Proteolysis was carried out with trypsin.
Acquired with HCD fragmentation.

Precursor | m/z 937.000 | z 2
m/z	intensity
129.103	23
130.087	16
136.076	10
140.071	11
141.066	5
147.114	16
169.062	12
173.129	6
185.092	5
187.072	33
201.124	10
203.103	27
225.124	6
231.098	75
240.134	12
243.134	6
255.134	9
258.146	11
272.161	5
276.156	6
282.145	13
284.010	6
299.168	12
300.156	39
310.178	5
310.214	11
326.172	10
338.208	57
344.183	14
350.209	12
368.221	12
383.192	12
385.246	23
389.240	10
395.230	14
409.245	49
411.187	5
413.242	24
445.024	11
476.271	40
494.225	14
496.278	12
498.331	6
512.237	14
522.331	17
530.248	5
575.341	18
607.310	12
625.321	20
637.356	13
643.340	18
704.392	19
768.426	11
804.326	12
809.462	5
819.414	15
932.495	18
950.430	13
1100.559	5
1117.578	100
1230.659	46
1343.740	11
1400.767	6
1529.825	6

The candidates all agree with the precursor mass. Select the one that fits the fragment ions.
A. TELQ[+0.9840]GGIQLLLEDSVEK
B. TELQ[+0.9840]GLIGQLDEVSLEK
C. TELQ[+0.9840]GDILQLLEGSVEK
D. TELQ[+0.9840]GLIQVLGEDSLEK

Option B. Matching b and y ions: 10 for A, 16 for B, 8 for C and 13 for D.

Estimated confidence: firm, 99%
Peak annotations: 129.103 is y1-H2O, 130.087 is y1-NH3, 147.114 is y1, 173.129 is int. SL-CO, 187.072 is int. Q[+0.9840]G, 201.124 is int. SL, 203.103 is a2, 225.124 is int. EL-H2O, 231.098 is b2, 243.134 is int. EL, 258.146 is y2-H2O, 276.156 is y2, 300.156 is int. LQ[+0.9840]G, 326.172 is b3-H2O, 344.183 is b3, 389.240 is y3, 413.242 is int. LQ[+0.9840]GL, 476.271 is y4, 512.237 is b5-H2O, 530.248 is b5, 575.341 is y5, 625.321 is b6-H2O, 704.392 is y6, 819.414 is y7, 932.495 is y8, 1100.559 is y10-NH3, 1117.578 is y10, 1230.659 is y11, 1343.740 is y12, 1400.767 is y13, 1529.825 is y14